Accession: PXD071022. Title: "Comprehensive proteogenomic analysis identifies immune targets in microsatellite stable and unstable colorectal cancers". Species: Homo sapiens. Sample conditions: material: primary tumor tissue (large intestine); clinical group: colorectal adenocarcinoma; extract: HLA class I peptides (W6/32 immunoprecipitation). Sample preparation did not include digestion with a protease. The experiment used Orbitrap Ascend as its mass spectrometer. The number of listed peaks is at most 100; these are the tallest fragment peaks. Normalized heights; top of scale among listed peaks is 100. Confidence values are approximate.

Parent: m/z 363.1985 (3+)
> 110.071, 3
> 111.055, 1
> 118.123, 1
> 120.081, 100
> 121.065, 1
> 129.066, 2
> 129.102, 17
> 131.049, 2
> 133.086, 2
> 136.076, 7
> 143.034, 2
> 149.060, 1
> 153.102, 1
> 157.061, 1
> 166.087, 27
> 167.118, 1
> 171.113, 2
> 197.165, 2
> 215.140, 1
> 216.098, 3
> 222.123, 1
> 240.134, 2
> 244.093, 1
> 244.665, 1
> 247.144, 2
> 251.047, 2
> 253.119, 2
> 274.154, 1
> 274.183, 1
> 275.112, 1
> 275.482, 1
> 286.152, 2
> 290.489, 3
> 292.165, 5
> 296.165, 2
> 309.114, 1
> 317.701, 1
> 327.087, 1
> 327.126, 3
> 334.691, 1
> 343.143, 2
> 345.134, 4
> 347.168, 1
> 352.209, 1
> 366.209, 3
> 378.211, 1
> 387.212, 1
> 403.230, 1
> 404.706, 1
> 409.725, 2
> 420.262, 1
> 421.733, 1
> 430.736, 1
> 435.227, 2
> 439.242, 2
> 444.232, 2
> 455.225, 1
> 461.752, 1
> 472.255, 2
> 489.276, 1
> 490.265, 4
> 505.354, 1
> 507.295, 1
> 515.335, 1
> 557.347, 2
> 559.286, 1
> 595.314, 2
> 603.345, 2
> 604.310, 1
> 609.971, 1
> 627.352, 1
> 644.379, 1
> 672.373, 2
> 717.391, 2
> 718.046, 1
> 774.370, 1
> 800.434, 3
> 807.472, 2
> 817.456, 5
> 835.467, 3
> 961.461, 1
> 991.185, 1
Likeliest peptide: KYKITNSSF (99%)
Modified residues: none; Elemental formula: C50H78N12O15; Intensity explained: 58%; Protein match: Transmembrane channel-like protein 7 (TMC7, Q7Z402); Location: 193-201; Organism: Homo sapiens; Observed mass: 1086.574 Da; Order not fixed by the main ion series: K1-Y2, I4-T5, N6-S7
Labelled peaks: 120.081 (immonium F), 136.076 (immonium Y), 166.087 (y1), 215.140 (int. IT), 216.098 (int. TN), 253.119 (y2), 274.154 (b2-H2O), 292.165 (b2), 317.701 (b5++), 366.209 (b6-NH3++), 403.230 (b3-NH3), 409.725 (b7-NH3++), 420.262 (b3), 461.752 (b8++), 515.335 (b4-H2O), 807.472 (a7), 817.456 (b7-H2O), 835.467 (b7)